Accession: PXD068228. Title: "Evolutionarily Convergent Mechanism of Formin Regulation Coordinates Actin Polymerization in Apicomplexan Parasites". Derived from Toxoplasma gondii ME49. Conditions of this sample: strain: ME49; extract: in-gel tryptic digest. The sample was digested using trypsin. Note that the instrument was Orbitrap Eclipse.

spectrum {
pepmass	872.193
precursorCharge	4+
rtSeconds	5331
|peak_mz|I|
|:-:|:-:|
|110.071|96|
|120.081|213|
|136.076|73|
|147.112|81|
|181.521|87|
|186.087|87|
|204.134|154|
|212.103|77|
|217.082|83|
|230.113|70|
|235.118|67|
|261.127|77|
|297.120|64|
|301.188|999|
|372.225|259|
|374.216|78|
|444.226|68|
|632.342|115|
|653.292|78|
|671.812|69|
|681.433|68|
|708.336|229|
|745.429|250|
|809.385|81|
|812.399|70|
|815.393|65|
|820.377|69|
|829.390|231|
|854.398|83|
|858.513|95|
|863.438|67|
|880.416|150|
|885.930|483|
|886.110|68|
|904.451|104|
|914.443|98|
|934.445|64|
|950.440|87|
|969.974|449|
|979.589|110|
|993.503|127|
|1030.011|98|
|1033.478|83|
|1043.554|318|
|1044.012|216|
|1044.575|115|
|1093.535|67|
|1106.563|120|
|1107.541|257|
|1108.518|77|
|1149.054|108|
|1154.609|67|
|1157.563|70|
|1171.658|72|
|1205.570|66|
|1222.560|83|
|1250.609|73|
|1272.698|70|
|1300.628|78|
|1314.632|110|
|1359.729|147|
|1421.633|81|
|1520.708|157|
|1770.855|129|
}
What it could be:
- SEVPHGTPVEC[Carbamidomethyl]EVVHLPAFQTQGQLLM[Oxidation]IAPGK | 99%
Mods: carbamidomethylation on C11 and oxidation on M27
Molecular formula: C154H245N41O47S2
Theoretical neutral mass: 3484.7483 Da
Bonds covered: 19 of 31
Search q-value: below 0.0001
Source protein: Transmembrane protein (TGME49_253370, S8GTD8)
Residues: 436-467
Measured neutral mass: 3484.743 Da
Fragment annotation:
147.112	y1
204.134	y2
301.188	y3
372.225	y4
632.342	y6
745.429	y7
858.513	y8
1171.658	y11
1272.698	y12
217.082	b2
708.336	b7
904.451	b9
1421.633	b13
1520.708	b14
829.390	b15^2+
1770.855	b16
885.930	b16^2+
934.445	b17^2+
969.974	b18^2+
1107.541	b20^2+
1250.609	b23^2+
1314.632	b24^2+
914.443	b25^3+
681.433	y7-CH4SO
979.589	y10-CH4SO
1154.609	y11-NH3
820.377	b15-H2O^2+
1149.054	b21-H2O^2+
186.087	int QG
212.103	int QT-H2O
230.113	int QT
235.118	int PH
261.127	int LM[Oxidation]
444.226	int PAFQ
110.071	immonium H
120.081	immonium F
Probably co-isolated: SQTFTTYADNQPGVLIQVYEGER, 3+, precursor 872.76. Ions: y5 653.292, y7 880.416, y8 993.503, y12 1359.729